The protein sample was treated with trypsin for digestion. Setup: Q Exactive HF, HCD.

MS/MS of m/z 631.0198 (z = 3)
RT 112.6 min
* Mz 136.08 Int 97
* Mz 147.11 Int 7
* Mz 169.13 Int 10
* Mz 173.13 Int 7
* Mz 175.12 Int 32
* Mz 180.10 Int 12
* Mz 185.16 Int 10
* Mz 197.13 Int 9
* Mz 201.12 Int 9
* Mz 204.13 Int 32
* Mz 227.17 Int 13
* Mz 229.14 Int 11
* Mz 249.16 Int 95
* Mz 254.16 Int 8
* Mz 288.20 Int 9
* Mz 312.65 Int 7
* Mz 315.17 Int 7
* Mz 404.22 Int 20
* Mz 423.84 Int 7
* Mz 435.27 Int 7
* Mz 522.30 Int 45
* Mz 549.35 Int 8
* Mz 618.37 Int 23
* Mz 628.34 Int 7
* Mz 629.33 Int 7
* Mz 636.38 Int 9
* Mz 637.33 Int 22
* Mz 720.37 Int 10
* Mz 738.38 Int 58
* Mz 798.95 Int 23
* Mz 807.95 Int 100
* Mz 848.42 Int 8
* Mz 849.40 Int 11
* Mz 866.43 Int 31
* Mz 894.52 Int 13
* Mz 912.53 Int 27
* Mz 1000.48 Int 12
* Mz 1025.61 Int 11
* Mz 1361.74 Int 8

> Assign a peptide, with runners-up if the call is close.
LYPRPVVSLQTDSFLR
ID confidence: high

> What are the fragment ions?
ion	m/z
imm. Y	136.08
PV-CO internal	169.13
SL-CO internal	173.13
y1+	175.12
PV internal	197.13
SL internal	201.12
a2+	249.16
PR internal	254.16
y2+	288.20
y3+	435.27
y4+	522.30
PRPVV internal	549.35
PRPVVS internal	636.38
y5+	637.33
y6-H2O+	720.37
y6+	738.38
y14-H2O++	798.95
y14++	807.95
y7-H2O+	848.42
y7-NH3+	849.40
y7+	866.43
b8-H2O+	894.52
b8+	912.53
b9+	1025.61
y12+	1361.74

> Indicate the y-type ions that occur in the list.
y1, y2, y3, y4, y5, y6, y7, y12 and y14.